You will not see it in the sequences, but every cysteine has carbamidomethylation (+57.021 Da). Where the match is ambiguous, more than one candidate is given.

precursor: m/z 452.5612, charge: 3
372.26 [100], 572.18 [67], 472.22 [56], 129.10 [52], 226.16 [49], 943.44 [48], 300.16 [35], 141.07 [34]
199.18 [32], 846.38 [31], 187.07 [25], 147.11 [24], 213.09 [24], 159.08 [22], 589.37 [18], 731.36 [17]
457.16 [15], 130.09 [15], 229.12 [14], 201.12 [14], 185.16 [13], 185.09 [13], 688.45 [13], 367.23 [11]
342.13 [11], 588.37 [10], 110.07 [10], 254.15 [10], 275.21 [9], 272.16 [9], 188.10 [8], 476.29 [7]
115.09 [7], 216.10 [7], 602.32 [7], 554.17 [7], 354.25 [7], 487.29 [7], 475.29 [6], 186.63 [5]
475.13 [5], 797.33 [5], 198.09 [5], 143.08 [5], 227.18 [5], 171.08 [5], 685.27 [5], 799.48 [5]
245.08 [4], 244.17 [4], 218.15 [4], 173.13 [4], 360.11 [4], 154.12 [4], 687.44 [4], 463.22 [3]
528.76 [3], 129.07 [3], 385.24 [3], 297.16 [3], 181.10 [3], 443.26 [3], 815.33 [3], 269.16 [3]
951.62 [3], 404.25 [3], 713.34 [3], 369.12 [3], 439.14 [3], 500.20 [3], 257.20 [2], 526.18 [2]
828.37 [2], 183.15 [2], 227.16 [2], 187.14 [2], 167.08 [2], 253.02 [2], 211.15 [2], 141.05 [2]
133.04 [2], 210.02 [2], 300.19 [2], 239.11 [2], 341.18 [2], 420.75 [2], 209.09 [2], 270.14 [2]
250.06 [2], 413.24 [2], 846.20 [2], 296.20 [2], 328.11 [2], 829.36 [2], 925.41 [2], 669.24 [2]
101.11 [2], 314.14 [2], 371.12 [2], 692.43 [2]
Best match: ADLIPDEDDPKK
Chance of being right: 0.99
Chemical formula: C58H94N14O23 | Calculated mass: 1354.6616 Da | Precursor error: +0.1 ppm | Cleavages seen: 10 of 11 | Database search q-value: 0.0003
Assigned peaks: y3 = 372.26, int PDEDD = 572.18, y8^2+ = 472.22, y1-H2O = 129.10, int PK = 226.16, y8 = 943.44, b3 = 300.16, int LI-CO = 199.18, y7 = 846.38, b2 = 187.07, y1 = 147.11, int PD = 213.09, a2 = 159.08, y6 = 731.36, int PDED = 457.16, y1-NH3 = 130.09, int DL = 229.12, int DL-CO = 201.12, int PD-CO = 185.09, int PDE = 342.13, y2 = 275.21, a3 = 272.16, y5 = 602.32, y3-H2O = 354.25, y4 = 487.29, y3^2+ = 186.63, int LI = 227.18, int DE = 245.08, int DED = 360.11, y8-H2O^2+ = 463.22, y9^2+ = 528.76, a4 = 385.24, y6-H2O = 713.34, y2-H2O = 257.20, y7-H2O = 828.37, int IP-CO = 183.15, int IP = 211.15, int DPK = 341.18, b4 = 413.24, int DDP = 328.11, y7-NH3 = 829.36, int PDEDDP = 669.24, imm. K = 101.11

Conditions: Protease: trypsin. Fragment spectra were generated by HCD and measured on Q Exactive.